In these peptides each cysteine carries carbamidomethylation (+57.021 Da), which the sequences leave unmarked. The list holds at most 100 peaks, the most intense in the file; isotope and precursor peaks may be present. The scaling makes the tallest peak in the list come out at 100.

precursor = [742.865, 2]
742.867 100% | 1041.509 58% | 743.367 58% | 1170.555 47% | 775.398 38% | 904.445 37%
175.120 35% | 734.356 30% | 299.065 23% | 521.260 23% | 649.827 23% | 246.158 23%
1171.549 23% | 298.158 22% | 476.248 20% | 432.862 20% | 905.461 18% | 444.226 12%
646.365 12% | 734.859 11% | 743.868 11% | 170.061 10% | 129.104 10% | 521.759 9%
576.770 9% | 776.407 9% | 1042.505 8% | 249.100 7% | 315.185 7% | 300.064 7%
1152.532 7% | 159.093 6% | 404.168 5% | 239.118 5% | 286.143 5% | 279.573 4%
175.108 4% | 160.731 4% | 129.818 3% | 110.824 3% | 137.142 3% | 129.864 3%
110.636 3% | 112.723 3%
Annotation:
immonium W: 159.093
y1: 175.120
b2-NH3: 298.158
b2: 315.185
b3: 444.226
y4: 476.248
y9^2: 521.260
y9^2 iso1: 521.759
y10-H2O^2: 576.770
y6: 646.365
y11^2: 649.827
p-NH3^2: 734.356
p-NH3^2 iso1: 734.859
p^2: 742.867
p^2 iso1: 743.367
p^2 iso2: 743.868
y7: 775.398
y7 iso1: 776.407
y8: 904.445
y9: 1041.509
y9 iso1: 1042.505
y10-H2O: 1152.532
y10: 1170.555
y10 iso1: 1171.549
Proposed sequence: WKEHEEAVSVDR (near certain, 99%)
Molecular formula: C64H97N19O22
Calculated mass: 1483.7056 Da
Share of listed intensity explained: 79%
Backbone bonds with an ion: 8 of 11
Organism: Homo sapiens
Measured neutral mass: 1483.715 Da
Residues the ladder does not order: A7-V8, S9-D11

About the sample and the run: organism=Homo sapiens. Precursors were fragmented using HCD.